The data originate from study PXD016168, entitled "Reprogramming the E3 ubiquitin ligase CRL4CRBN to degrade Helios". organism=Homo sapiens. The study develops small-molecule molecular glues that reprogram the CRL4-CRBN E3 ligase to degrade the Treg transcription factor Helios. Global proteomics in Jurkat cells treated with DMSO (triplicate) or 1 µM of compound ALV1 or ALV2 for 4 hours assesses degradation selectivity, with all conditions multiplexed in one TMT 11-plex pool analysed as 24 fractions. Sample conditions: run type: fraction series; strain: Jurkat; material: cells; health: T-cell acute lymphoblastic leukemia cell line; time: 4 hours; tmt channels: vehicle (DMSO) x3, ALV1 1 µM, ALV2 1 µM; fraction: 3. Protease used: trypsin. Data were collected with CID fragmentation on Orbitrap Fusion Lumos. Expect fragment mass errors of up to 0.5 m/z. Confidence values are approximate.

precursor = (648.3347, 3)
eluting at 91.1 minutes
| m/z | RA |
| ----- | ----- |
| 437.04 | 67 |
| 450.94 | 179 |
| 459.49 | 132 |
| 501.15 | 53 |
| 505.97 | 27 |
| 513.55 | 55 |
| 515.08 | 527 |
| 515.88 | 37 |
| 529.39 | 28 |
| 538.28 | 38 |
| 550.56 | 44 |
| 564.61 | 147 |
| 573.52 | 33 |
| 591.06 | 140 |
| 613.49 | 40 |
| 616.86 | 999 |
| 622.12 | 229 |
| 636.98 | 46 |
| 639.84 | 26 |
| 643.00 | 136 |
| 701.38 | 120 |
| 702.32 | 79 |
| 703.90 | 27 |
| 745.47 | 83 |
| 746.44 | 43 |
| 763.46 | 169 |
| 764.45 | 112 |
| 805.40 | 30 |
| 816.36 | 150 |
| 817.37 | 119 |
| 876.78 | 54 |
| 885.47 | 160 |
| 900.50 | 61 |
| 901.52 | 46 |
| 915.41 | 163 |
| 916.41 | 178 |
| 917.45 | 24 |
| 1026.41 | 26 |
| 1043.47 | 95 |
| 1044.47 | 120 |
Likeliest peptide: [TMT6plex]-TVVSFHQVDYTFDR
Certainty: firm
Next best: none
Calculated mass: 1941.9788 Da
Mass error: +1.8 ppm
Bond coverage: 7 of 13
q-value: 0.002
Protein: Tumor necrosis factor alpha-induced protein 8 (TNFAIP8, O95379)
Taxon: Homo sapiens
Cleavage: one end was not made by the enzyme
Peak labels: y4 (538.28), y5 (701.38), y6 (816.36), y7 (915.41), y8 (1043.47), y9^2 (591.06), b3 (529.39), b5 (763.46), b6 (900.50), b6^2 (450.94), b7^2 (515.08), b8^2 (564.61), b9^2 (622.12), y8-17 (1026.41)